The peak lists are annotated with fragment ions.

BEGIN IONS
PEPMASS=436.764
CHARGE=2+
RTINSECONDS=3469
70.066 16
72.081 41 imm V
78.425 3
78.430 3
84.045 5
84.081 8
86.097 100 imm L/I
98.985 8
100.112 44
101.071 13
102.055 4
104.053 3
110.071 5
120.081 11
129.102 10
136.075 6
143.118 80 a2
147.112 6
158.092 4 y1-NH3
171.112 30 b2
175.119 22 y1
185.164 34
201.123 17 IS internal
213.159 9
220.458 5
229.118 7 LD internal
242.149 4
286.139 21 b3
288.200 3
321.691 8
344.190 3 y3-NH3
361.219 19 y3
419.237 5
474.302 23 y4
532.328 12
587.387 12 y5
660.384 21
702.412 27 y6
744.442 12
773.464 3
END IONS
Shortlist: {"GLDLISVR": "secure"}
Modified residues: none
Theoretical neutral mass: 871.5127 Da
Bonds covered: 5 of 7
Species: Homo sapiens
Observed mass: 871.513 Da

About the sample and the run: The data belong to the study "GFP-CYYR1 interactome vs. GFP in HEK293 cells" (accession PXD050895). Organism(s): Homo sapiens. The study asks which proteins interact with the previously uncharacterised protein CYYR1. HEK293 cells were transfected with GFP-CYYR1 or GFP alone, and lysates were purified on GFP-Trap resin and compared by label-free quantitative proteomics, with five biological replicates per condition. Conditions of this sample: strain: HEK293; material: cell lysate; extract: GFP-Trap affinity pull-down. Digestion enzyme: trypsin. These are HCD spectra acquired on Q Exactive HF-X.